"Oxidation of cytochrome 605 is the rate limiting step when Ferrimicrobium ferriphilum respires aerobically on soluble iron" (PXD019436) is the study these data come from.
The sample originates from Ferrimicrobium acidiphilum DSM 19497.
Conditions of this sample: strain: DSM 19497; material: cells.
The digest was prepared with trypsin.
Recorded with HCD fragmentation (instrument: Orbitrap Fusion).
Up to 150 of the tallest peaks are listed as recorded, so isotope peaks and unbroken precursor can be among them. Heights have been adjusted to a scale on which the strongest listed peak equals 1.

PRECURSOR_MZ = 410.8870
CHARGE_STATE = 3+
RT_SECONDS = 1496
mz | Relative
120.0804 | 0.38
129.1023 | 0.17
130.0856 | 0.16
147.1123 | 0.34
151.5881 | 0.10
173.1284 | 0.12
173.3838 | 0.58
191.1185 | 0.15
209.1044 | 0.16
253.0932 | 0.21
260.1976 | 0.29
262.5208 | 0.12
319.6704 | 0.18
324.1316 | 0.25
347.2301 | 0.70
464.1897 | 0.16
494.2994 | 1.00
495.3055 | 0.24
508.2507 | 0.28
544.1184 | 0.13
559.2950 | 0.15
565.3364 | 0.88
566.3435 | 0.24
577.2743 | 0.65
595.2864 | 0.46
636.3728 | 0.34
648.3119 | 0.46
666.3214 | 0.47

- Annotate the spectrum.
  120.0804 = imm F, 129.1023 = y1-H2O, 130.0856 = y1-NH3, 147.1123 = y1, 209.1044 = AH internal, 253.0932 = HD internal, 260.1976 = y2, 324.1316 = AHD internal, 347.2301 = y3, 494.2994 = y4, 495.3055 = y4 M+1, 508.2507 = b5, 565.3364 = y5, 566.3435 = y5 M+1, 577.2743 = b6-H2O, 595.2864 = b6, 636.3728 = y6, 648.3119 = b7-H2O, 666.3214 = b7

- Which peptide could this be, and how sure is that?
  {"LAHDASAAFSLK": "99%"}

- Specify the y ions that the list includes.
  y1, y2, y3, y4, y5 and y6.

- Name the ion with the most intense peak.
  Peak m/z 494.2994 -> y4: the last 4 residues (FSLK), charge 1+.